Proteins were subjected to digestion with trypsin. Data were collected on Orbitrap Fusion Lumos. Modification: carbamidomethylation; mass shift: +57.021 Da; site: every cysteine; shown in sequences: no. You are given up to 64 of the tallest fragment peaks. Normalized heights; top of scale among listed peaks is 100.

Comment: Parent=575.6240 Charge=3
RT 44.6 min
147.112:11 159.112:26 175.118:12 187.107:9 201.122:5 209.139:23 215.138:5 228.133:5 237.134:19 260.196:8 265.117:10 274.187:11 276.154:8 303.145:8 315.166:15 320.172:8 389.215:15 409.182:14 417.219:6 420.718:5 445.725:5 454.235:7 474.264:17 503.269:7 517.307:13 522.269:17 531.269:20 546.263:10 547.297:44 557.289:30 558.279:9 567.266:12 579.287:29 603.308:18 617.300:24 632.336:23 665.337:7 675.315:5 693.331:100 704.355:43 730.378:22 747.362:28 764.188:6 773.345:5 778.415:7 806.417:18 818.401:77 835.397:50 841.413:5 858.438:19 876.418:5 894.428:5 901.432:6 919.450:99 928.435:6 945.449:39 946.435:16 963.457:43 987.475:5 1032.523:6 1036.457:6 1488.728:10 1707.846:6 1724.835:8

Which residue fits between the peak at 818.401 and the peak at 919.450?
The gap amounts to 101.049; the matching residue is threonine (T) at residue mass 101.048.

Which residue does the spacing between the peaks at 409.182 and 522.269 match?
Taking the difference yields 113.087, in agreement with leucine or isoleucine (L/I), residue mass 113.084.

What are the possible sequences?
1. HVGDLGNITADDKGNAK (0.99)

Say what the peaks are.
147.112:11 [y1] 159.112:26 [none] 175.118:12 [none] 187.107:9 [none] 201.122:5 [y2-NH3] 209.139:23 [a2] 215.138:5 [IT internal] 228.133:5 [NI internal] 237.134:19 [b2] 260.196:8 [none] 265.117:10 [none] 274.187:11 [none] 276.154:8 [none] 303.145:8 [none] 315.166:15 [y3-NH3] 320.172:8 [none] 389.215:15 [y4] 409.182:14 [b4] 417.219:6 [none] 420.718:5 [none] 445.725:5 [b9-NH3 2+] 454.235:7 [b9 2+] 474.264:17 [none] 503.269:7 [none] 517.307:13 [y5] 522.269:17 [b5] 531.269:20 [none] 546.263:10 [none] 547.297:44 [none] 557.289:30 [none] 558.279:9 [none] 567.266:12 [none] 579.287:29 [b6] 603.308:18 [none] 617.300:24 [none] 632.336:23 [y6] 665.337:7 [a7] 675.315:5 [b7-H2O] 693.331:100 [b7] 704.355:43 [none] 730.378:22 [none] 747.362:28 [y7] 764.188:6 [none] 773.345:5 [none] 778.415:7 [a8] 806.417:18 [b8] 818.401:77 [y8] 835.397:50 [none] 841.413:5 [none] 858.438:19 [none] 876.418:5 [none] 894.428:5 [none] 901.432:6 [y9-H2O] 919.450:99 [y9] 928.435:6 [none] 945.449:39 [none] 946.435:16 [none] 963.457:43 [none] 987.475:5 [none] 1032.523:6 [y10] 1036.457:6 [none] 1488.728:10 [y15] 1707.846:6 [none] 1724.835:8 [none]
Probable second peptide in the scan: SVQMTEAEVR, charge 2, m/z 575.28; its peaks: 175.118 [y1], 187.107 [b2], 274.187 [y2], 474.264 [y4], 603.308 [y5], 704.355 [y6], 835.397 [y7], 963.457 [y8]